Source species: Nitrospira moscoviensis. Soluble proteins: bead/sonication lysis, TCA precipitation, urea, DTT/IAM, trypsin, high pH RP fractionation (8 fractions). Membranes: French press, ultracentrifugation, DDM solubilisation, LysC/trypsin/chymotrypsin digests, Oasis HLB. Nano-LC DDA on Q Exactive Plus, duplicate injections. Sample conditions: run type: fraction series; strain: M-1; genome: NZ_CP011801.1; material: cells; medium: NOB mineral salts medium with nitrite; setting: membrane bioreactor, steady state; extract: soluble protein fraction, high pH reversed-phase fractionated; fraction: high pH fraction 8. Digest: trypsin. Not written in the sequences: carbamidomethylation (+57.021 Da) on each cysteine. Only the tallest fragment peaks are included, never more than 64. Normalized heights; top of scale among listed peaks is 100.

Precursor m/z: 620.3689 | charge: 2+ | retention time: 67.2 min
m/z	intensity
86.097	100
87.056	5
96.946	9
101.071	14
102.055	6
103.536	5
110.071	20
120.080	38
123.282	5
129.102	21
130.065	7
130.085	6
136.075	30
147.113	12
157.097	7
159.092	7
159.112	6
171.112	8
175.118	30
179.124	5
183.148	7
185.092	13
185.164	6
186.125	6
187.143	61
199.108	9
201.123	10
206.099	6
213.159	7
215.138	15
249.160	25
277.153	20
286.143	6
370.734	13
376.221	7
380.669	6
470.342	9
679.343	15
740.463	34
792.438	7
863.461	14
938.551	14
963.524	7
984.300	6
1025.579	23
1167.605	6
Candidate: TISPTPLELIR, probability 0.90
Mods: none
Chemical formula: C56H98N14O17
Monoisotopic mass: 1238.7234 Da
Precursor error: -0.2 ppm
Backbone bonds with an ion: 4 of 10
Protein: Putative general secretion pathway protein I (NITMOv2_2110, A0A0K2GD53)
Residues: 107-117
Taxon: Nitrospira moscoviensis
Fragment ions:
86.097	100	L/I immonium
87.056	5	unknown
96.946	9	unknown
101.071	14	unknown
102.055	6	E immonium
103.536	5	unknown
110.071	20	unknown
120.080	38	unknown
123.282	5	unknown
129.102	21	unknown
130.065	7	unknown
130.085	6	unknown
136.075	30	unknown
147.113	12	unknown
157.097	7	internal SP-CO
159.092	7	unknown
159.112	6	unknown
171.112	8	internal PT-CO
175.118	30	y1
179.124	5	unknown
183.148	7	unknown
185.092	13	internal SP
185.164	6	unknown
186.125	6	unknown
187.143	61	a2
199.108	9	internal PT
201.123	10	internal IS
206.099	6	unknown
213.159	7	unknown
215.138	15	b2
249.160	25	unknown
277.153	20	unknown
286.143	6	unknown
370.734	13	y6^2
376.221	7	unknown
380.669	6	unknown
470.342	9	unknown
679.343	15	unknown
740.463	34	y6
792.438	7	unknown
863.461	14	unknown
938.551	14	y8
963.524	7	unknown
984.300	6	unknown
1025.579	23	y9
1167.605	6	unknown